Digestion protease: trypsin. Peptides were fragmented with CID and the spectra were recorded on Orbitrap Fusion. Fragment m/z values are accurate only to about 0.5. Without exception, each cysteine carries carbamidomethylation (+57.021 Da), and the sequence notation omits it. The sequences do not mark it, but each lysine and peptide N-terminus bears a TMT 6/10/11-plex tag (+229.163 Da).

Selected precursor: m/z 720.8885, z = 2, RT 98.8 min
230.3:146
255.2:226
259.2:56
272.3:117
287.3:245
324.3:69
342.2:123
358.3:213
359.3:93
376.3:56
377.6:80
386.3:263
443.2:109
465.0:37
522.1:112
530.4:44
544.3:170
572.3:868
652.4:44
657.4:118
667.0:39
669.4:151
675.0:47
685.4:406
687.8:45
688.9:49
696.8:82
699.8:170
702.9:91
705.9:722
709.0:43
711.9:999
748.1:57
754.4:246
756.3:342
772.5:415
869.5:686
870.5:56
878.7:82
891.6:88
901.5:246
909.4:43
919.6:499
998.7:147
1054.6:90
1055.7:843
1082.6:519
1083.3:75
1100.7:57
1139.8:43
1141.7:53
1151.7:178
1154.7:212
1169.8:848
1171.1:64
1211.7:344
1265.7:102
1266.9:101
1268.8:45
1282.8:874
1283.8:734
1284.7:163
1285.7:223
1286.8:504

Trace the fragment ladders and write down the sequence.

The precursor at m/z 720.8885 with charge 2+ has a neutral mass of 1439.762 Da.

Stepping through the y ions from the C-terminus, beginning from water plus a proton (19.018):
y2 272.3: +253.3 = possibly P + R
y3 359.3: +87.0 = S
y5 669.4: +310.1 = possibly F + Y, or M(+15.99) + Y
y6 756.3: +86.9 = S
y7 869.5: +113.2 = L/I
y8 998.7: +129.2 = E
y9 1055.7: +57.0 = G
y10 1154.7: +99.0 = V
The gap from the last y ion to the whole peptide (MH+) is 286.1, which corresponds to G with the terminal +229.16

The b ions, taken from the N-terminus, build up from a proton (1.007):
b1 287.3: +286.3 = G with the terminal +229.16
b2 386.3: +99.0 = V
b3 443.2: +56.9 = G
b4 572.3: +129.1 = E
b5 685.4: +113.1 = L/I
b6 772.5: +87.1 = S
b7 919.6: +147.1 = F
b8 1082.6: +163.0 = Y
b9 1169.8: +87.2 = S
From: last b ion; to: whole peptide (MH+ - H2O); difference: 253.0 = possibly P + R

That gives GVGELSFYS(253.3 Da); these steps do not settle the rest. L stands for leucine or isoleucine, which have the same mass.

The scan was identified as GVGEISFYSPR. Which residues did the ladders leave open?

253.3 Da is PR, whose residues add up to 253.154.
Whole peptide: calculated 1439.761 Da, measured 1439.762.

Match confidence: very strong
Peak labels: 272.3: y2, 359.3: y3, 669.4: y5, 756.3: y6, 869.5: y7, 998.7: y8, 1055.7: y9, 1154.7: y10, 287.3: b1, 386.3: b2, 443.2: b3, 572.3: b4, 685.4: b5, 772.5: b6, 919.6: b7, 1082.6: b8, 1169.8: b9, 255.2: y2-NH3, 342.2: y3-NH3, 652.4: y5-NH3, 754.4: b6-H2O, 901.5: b7-H2O, 1151.7: b9-H2O, 259.2: a1, 358.3: a2, 544.3: a4, 891.6: a7, 1141.7: a9, 711.9: parent-H2O 2+, 870.5: y7 M+1